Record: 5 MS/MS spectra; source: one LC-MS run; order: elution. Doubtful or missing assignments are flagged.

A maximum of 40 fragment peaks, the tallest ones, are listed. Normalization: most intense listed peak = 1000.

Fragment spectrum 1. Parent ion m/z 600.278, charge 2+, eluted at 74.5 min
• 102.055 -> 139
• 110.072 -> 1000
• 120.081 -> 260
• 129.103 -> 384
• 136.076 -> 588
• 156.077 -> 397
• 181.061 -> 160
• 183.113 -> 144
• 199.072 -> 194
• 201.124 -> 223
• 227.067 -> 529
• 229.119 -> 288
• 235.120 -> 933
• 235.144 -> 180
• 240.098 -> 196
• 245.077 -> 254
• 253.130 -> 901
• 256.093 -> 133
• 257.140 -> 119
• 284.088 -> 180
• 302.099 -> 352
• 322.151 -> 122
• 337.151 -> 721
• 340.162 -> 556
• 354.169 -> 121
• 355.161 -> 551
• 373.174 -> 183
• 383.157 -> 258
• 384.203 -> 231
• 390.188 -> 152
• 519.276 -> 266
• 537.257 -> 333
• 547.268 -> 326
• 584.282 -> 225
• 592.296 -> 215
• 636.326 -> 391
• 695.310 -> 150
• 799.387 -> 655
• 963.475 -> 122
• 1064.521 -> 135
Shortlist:
#1 EDGVYVFHPH: confident
Modified residues: none | Cleavages seen: 8 of 9 | Order not fixed by the main ion series: E1-D2
Fragment annotation:
102.055	a1
110.072	imm(H)
120.081	imm(F)
136.076	imm(Y)
156.077	y1
227.067	b2-H2O
235.120	y2-H2O
245.077	b2
253.130	y2
284.088	b3-H2O
302.099	b3
383.157	b4-H2O
384.203	int VFH
390.188	y3
537.257	y4
547.268	int YVFH
636.326	y5
799.387	y6

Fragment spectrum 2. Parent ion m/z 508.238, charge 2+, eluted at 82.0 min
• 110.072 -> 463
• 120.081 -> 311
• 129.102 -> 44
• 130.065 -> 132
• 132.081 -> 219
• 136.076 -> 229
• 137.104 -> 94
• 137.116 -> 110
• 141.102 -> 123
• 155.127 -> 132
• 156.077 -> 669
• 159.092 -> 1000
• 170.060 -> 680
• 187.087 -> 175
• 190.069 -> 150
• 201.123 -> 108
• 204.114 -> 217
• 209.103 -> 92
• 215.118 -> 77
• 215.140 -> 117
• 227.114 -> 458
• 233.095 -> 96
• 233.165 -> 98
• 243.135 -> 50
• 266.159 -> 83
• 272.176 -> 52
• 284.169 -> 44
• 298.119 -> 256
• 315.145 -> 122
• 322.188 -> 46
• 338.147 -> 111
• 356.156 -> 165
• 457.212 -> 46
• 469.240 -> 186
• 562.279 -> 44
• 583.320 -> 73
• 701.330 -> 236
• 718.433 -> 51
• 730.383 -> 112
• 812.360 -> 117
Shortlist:
#1 WQTMIEAH: confident
Modified residues: none | Cleavages seen: 5 of 7 | Order not fixed by the main ion series: W1-Q2, T3-M4
Fragment annotation:
110.072	imm(H)
156.077	y1
159.092	imm(W)
209.103	y2-H2O
215.140	int IE-CO
227.114	y2
233.095	int TM
243.135	int IE
298.119	b2-NH3
315.145	b2
338.147	y3-H2O
356.156	y3
469.240	y4
701.330	y6
812.360	y7-NH3

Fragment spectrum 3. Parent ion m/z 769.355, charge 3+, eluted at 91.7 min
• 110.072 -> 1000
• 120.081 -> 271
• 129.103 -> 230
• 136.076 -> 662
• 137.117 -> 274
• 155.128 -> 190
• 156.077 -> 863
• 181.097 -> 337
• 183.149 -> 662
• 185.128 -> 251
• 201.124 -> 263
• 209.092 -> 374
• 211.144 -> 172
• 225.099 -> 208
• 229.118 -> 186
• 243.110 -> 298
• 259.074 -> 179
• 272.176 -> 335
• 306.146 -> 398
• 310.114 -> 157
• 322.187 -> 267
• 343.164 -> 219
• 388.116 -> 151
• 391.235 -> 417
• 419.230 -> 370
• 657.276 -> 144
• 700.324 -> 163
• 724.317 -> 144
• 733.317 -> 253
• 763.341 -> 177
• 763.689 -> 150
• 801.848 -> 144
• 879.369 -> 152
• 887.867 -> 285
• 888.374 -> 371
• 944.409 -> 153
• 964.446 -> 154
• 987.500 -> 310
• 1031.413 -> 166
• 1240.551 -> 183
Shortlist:
#1 [-17.0265]-QPPLLGDHPAEYGGPHGGYHSH: fairly confident
Modified residues: cyclisation to pyroglutamate on the N-terminus | Cleavages seen: 9 of 21 | Order not fixed by the main ion series: Q1-P2, G6-D7, P9-H16, G17-H20
Fragment annotation:
110.072	imm(H)
136.076	imm(Y)
156.077	y1
181.097	a2
183.149	int PL-CO
209.092	b2
211.144	int PL
225.099	y2-H2O
243.110	y2
306.146	b3
310.114	int GDH
391.235	a4
419.230	b4
657.276	y6
724.317	y14-H2O++
733.317	y14++
801.848	y15++
887.867	y17++
888.374	y17++ isotope
944.409	y18++

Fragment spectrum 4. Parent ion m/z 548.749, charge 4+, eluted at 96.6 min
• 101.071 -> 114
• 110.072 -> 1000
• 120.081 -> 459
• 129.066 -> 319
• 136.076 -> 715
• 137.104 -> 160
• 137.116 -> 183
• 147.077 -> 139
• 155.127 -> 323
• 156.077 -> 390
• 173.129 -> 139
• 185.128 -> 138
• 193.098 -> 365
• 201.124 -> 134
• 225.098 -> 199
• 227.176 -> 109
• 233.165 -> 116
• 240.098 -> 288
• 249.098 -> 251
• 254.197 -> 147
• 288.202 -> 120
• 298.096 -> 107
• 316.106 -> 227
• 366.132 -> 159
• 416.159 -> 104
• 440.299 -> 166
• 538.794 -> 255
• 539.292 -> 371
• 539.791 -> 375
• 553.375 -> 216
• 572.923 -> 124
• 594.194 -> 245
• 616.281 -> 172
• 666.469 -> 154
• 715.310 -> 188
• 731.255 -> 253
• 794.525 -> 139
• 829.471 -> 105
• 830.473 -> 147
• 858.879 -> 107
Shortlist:
#1 QQGYSTVSHFNIVHYDC[+57.0215]H: tentative
Fragment annotation:
101.071	a1
110.072	imm(H)
120.081	imm(F)
136.076	imm(Y)
156.077	y1
173.129	int TV-CO
201.124	int TV
225.098	int SH
240.098	b2-NH3
298.096	y2-H2O
316.106	y2
366.132	y5++
594.194	y4
616.281	b11-H2O++
731.255	y5

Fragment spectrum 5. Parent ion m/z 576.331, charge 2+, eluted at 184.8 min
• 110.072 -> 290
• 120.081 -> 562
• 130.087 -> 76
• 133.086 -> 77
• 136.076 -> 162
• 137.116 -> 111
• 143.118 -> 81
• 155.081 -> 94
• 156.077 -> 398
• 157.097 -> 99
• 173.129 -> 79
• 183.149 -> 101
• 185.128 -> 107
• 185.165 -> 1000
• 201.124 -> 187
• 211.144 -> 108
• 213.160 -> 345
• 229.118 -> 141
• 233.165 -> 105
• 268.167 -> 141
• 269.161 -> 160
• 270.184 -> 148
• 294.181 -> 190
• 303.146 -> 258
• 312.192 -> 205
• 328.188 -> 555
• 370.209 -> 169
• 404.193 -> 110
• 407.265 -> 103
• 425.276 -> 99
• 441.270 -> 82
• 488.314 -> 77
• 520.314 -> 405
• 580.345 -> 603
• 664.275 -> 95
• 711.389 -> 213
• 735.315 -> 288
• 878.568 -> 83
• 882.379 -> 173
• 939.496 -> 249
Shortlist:
#1 VLDIMPLTLH: confident
Modified residues: none | Cleavages seen: 7 of 9 | Order not fixed by the main ion series: V1-L2, P6-L7
Fragment annotation:
110.072	imm(H)
156.077	y1
183.149	int PL-CO
185.165	a2
201.124	int LD-CO
211.144	int PL
213.160	b2
229.118	int LD
269.161	y2
294.181	int PLT-H2O
312.192	int PLT
328.188	b3
370.209	y3
425.276	int PLTL
441.270	b4
580.345	y5
711.389	y6
939.496	y8

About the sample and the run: Biological source: Homo sapiens. Sample details: material: formalin-fixed paraffin-embedded tumor tissue; clinical group: diffuse large B-cell lymphoma; mixed: patient tumor and super-SILAC cell line standard; extract: tryptic peptides, strong anion exchange fractionation. The fragmentation method was HCD.